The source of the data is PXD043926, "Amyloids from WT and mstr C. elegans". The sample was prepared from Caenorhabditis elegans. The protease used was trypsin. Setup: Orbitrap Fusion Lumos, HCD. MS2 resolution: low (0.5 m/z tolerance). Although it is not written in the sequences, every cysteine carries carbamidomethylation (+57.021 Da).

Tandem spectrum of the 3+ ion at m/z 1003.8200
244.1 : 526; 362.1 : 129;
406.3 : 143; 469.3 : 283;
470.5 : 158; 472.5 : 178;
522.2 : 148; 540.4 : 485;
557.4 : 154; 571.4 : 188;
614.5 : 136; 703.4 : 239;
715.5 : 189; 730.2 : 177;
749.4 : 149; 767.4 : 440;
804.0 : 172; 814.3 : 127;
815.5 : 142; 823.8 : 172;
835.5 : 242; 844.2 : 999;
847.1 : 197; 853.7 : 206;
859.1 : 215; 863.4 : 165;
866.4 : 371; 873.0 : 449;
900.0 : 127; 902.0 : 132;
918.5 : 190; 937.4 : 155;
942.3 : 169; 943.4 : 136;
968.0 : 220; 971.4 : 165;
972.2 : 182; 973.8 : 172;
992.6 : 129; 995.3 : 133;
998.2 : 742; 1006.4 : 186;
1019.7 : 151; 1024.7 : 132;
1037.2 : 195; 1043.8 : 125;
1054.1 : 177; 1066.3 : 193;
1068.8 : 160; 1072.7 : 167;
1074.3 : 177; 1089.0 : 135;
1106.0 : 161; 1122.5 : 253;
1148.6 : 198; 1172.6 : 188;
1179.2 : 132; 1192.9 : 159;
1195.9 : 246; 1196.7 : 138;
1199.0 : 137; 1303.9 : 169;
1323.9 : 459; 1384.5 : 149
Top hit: PPTEDQVVAEEQPNATMETKVTGQGQPK (0.99)
PTMs: none; Molecular formula: C126H205N35O48S; Calculated monoisotopic mass: 3008.4397 Da; Bonds covered: 11 of 27; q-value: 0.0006; Measured neutral mass: 3008.438 Da; Order not shown by the fragments: P1-D5, Q6-V7, E10-Q12, P13-M17, T19-K20, V21-T22, Q24-Q26, P27-K28
Fragment matches: y2+ at 244.1; y5+ at 557.4; y6+ at 614.5; y8+ at 814.3; y10+ at 1043.8; y11+ at 1172.6; y16++ at 844.2; y19++ at 1037.2; y20++ at 1072.7; y21++ at 1122.5; b5+ at 540.4; b7+ at 767.4; b8+ at 866.4; b9+ at 937.4; b12+ at 1323.9; b22++ at 1199.0; b7-H2O+ at 749.4; b5-H2O+ or y10++ at 522.2; y7+ or y20+++ at 715.5; prec-H2O+++ at 998.2